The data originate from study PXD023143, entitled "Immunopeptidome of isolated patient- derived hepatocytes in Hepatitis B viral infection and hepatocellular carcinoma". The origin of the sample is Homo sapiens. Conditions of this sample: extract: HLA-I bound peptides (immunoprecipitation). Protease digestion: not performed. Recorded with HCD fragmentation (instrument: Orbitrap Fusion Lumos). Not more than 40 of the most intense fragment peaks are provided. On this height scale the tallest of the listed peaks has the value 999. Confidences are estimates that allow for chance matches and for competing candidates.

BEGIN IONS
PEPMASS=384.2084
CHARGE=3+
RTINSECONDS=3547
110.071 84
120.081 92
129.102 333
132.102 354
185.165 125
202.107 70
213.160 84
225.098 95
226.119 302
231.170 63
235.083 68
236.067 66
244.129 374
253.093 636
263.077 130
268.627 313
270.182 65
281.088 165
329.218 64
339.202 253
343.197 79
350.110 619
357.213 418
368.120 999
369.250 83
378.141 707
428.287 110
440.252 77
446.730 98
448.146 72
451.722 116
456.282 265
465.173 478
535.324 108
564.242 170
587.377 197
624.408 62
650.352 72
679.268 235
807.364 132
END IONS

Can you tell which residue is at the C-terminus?
That is leucine or isoleucine (L/I).

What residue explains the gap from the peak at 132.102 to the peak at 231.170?
The two peaks differ by 99.068; this matches valine (V), residue mass 99.068.

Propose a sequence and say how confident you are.
DHDPVDKIVL
Assignment confidence: 99%
Other possibilities: none close

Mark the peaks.
368.12  b3
253.09  b2
350.11  b3-H2O
465.17  b4
357.21  int. DKI
244.13  int. DK
132.10  y1
456.28  int. VDKI
679.27  b6
587.38  y5
564.24  b5
807.36  b7
451.72  b8-H2O++
225.10  a2
213.16  y2-H2O
110.07  imm H
343.20  int. VDK
440.25  int. PVDK
235.08  b2-H2O
231.17  y2

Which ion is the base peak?
m/z 368.120 is labelled b3, which refers to the first 3 residues (DHD), charge 1+.

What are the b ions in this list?
b2, b3, b4, b5, b6 and b7.

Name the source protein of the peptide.
Heterogeneous nuclear ribonucleoproteins A2/B1 (HNRNPA2B1, P22626), residues 162 to 171.

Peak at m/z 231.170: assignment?
Ion: y2. m/z: 231.170. Corresponds to the last 2 residues (VL), charge 1+.